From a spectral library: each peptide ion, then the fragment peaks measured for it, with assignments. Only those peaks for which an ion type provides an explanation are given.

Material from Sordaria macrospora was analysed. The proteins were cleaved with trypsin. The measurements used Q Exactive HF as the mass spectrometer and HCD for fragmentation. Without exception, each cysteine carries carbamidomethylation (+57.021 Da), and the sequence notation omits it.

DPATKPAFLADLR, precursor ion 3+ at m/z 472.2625
288.204|1000 y2
120.081|412 immonium F
902.511|346 y8
474.269|336 y4
185.093|256 a2
587.350|192 y5
175.119|188 y1
169.098|125 int(PA)
734.420|118 y6
213.087|115 b2
403.230|102 y3
316.166|80 int(PAF)
141.103|71 int(PA-CO)
284.125|70 b3
230.151|66 int(TK)
158.093|32 y1-NH3
805.457|31 y7
385.171|29 b4
212.141|24 int(TK-H2O)
266.113|23 b3-H2O
327.202|23 int(TKP)
Assignment confidence: very strong

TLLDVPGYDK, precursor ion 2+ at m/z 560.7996
187.144|1000 a2
579.279|495 y5
215.139|275 b2
86.097|271 immonium L/I
433.174|143 int(PGYD)
678.346|112 y6
906.459|96 y8
793.372|92 y7
136.076|72 immonium Y
318.146|56 int(PGY)
129.103|46 y1-H2O
155.082|45 int(PG)
262.140|44 y2
425.204|42 y3
84.082|42 immonium K-NH3
482.225|38 y4
229.120|38 int(LD)
201.123|18 int(LD-CO)
130.087|16 y1-NH3
147.113|14 y1
328.189|13 int(LDV)
197.127|11 b2-H2O
Assignment confidence: very strong

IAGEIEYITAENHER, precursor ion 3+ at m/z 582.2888
856.392|1000 y7
157.134|516 a2
969.477|485 y8
755.345|373 y6
243.134|354 int(EI)
1132.535|333 y9
258.109|306 int(AGE)
187.072|264 int(GE)
136.076|257 immonium Y
185.129|249 b2
684.309|206 y5
1261.582|205 y10
175.120|181 y1
215.140|165 int(IT)
555.265|137 y4
129.066|130 int(AG)
242.150|122 b3
265.118|120 int(EY-CO)
293.113|114 int(EY)
429.198|109 int(GEIE)
300.156|109 int(GEI)
304.164|89 y2
406.195|67 int(IEY)
839.367|67 y7-NH3
371.193|66 b4
197.129|58 int(IT-H2O)
159.077|51 int(GE-CO)
343.200|40 a4
441.221|39 y3
275.104|32 int(EY-H2O)
Assignment confidence: very strong

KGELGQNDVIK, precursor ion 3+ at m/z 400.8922
84.082|1000 immonium K-NH3
86.097|871 immonium L/I
84.045|675 immonium E-H2O
147.113|511 y1
129.103|404 y1-H2O
315.167|394 b3
260.197|377 y2
428.252|344 b4
130.086|341 y1-NH3
588.332|222 y5
230.077|204 int(ND)
329.146|184 int(NDV)
101.072|175 immonium Q
297.156|161 b3-H2O
186.123|155 b2
485.271|145 b5
474.296|122 y4
359.265|75 y3
699.371|58 y6-NH3
410.238|55 b4-H2O
298.137|49 b3-NH3
101.108|45 a1
Assignment confidence: very strong

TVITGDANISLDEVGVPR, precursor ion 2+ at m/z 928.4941
971.517|1000 y9
173.129|871 a2
201.123|867 b2
272.172|626 y2
1441.732|468 y14
1542.747|468 y15
1084.608|353 y10
1198.636|300 y11
1269.672|234 y12
656.371|217 y6
215.139|214 int(IT)
428.264|184 y4
771.397|120 y7
884.475|116 y8
1384.693|102 y13
175.119|98 y1
1085.593|95 b11
527.329|83 y5
1655.849|78 y16
640.323|75 b7-H2O
314.210|74 b3
415.255|70 b4
885.467|68 b9
754.368|55 b8-H2O
274.104|55 int(TGD)
Assignment confidence: very strong

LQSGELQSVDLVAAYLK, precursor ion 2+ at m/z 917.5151
242.151|1000 b2
136.076|653 immonium Y
274.104|573 int(SGE)
207.113|514 int(AY-CO)
1078.609|477 y10
565.332|450 y5
1592.842|440 y15
129.102|384 y1-H2O
1319.745|380 y12
1206.665|352 y11
235.109|325 int(AY)
892.511|196 y8
494.297|182 y4
225.125|178 b2-NH3
423.262|171 y3
387.186|171 int(SGEL)
147.113|162 y1
664.402|142 y6
402.162|141 int(QSGE)
243.133|130 int(EL)
187.072|125 int(GE)
Assignment confidence: strong